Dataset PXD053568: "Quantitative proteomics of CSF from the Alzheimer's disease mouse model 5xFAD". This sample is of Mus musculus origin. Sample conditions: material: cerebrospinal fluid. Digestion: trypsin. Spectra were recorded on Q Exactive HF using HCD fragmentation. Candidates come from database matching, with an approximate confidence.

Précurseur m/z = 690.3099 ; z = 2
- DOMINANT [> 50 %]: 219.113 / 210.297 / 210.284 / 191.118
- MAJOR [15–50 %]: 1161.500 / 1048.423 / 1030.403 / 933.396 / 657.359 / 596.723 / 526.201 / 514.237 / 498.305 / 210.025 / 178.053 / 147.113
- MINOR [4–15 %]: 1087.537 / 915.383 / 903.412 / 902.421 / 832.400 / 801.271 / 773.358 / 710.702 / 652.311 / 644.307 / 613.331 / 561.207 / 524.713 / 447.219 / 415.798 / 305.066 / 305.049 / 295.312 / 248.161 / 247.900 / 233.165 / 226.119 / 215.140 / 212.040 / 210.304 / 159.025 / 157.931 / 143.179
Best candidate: AFIDC[Carbamidomethyl]C[Carbamidomethyl]N[Deamidated]HITK
Estimated probability: 0.99
Also possible: none in contention
PTMs: carbamidomethylation on C5, carbamidomethylation on C6 and deamidation on N7
Theoretical neutral mass: 1378.6010 Da
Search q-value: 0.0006
From protein: Complement C3 (C3, P01027)
Taxon: Mus musculus
Order not shown by the fragments: A1-F2, H8-I9
Peak labels: 147.11 y1, 248.16 y2, 498.31 y4, 613.33 y5, 773.36 y6, 933.40 y7, 1048.42 y8, 524.71 y8^2, 1161.50 y9, 219.11 b2, 447.22 b4, 915.38 y7-H2O, 1030.40 y8-H2O, 191.12 a2, 215.14 int IT